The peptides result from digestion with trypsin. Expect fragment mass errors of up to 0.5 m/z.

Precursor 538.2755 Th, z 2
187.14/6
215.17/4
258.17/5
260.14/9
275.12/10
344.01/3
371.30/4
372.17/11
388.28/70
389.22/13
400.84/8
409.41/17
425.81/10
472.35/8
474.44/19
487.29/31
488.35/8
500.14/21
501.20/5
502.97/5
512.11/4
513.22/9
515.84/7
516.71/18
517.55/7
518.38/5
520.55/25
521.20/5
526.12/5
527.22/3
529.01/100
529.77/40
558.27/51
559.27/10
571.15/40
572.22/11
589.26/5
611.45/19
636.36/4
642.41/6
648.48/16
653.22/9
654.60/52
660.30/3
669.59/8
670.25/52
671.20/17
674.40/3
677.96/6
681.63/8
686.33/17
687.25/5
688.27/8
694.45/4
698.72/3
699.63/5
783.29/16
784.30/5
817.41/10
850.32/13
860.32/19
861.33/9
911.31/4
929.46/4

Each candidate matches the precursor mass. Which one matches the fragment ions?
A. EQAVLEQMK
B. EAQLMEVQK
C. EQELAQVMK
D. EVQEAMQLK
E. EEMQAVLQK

E, EEMQAVLQK. Ion types: b and y; matched: 5 for A, 3 for B, 6 for C, 4 for D and 12 for E.

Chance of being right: 99%
Assignments: 275.12 (y2); 388.28 (y3); 487.29 (y4); 558.27 (y5); 686.33 (y6); 817.41 (y7); 409.41 (y7^2+); 589.26 (b5); 688.27 (b6); 258.17 (y2-NH3); 372.17 (b3-H2O); 500.14 (b4-H2O); 571.15 (b5-H2O); 670.25 (b6-H2O); 783.29 (b7-H2O); 911.31 (b8-H2O); 660.30 (a6); 529.01 (precursor-H2O^2+); 389.22 (y3 13C); 488.35 (y4 13C); 559.27 (y5 13C); 572.22 (b5-H2O 13C); 687.25 (y6 13C)